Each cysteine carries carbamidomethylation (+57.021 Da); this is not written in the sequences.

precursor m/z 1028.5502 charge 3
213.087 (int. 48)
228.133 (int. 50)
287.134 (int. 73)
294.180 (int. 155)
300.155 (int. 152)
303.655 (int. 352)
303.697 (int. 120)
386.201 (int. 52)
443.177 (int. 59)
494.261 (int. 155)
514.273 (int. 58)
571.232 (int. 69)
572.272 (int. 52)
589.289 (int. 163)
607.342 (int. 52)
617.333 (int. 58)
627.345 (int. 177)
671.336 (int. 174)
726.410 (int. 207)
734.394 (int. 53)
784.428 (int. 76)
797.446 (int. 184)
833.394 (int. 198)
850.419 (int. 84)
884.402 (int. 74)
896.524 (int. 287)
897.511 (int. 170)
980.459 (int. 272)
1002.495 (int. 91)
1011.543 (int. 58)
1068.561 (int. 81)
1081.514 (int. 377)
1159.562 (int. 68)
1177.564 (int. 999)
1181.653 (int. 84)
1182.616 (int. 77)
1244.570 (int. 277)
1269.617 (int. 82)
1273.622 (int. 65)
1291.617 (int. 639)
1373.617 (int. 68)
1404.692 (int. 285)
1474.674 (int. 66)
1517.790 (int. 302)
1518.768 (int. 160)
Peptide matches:
#1 VKNGDIVAVN(deam)GITGQVIINPTEDQIAEFK	98%
Mods: deamidation on N10
Elemental formula: C136H223N35O46
Cleavages seen: 16 of 28
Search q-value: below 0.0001
Observed mass: 3082.629 Da
Order not fixed by the main ion series: V1-I6, T13-Q15, P20-E22, D23-Q24, A26-E27, F28-K29
Marked peaks: int QV 228.133, int TGQ 287.134, y2 294.180, int TGQV 386.201, int PTED 443.177, y4 494.261, int PTEDQ 571.232, y10²⁺ 589.289, y5 607.342, b6 627.345, b7 726.410, b15²⁺ 734.394, b8 797.446, y7-NH3 833.394, y7 850.419, b9 896.524, b10 1011.543, b11 1068.561, y10-H2O 1159.562, y10 1177.564, b12 1181.653, y11-H2O 1273.622, y11 1291.617, y12 1404.692, y13 1517.790

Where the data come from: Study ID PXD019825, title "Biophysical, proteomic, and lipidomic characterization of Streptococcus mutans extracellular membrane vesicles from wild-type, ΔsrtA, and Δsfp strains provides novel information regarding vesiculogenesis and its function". The sample material stems from Streptococcus mutans serotype C. Sample conditions: material: cytoplasmic membrane; medium: Terleckyj defined medium; genotype: wild type. The digesting enzyme was trypsin. Recorded on Q Exactive HF.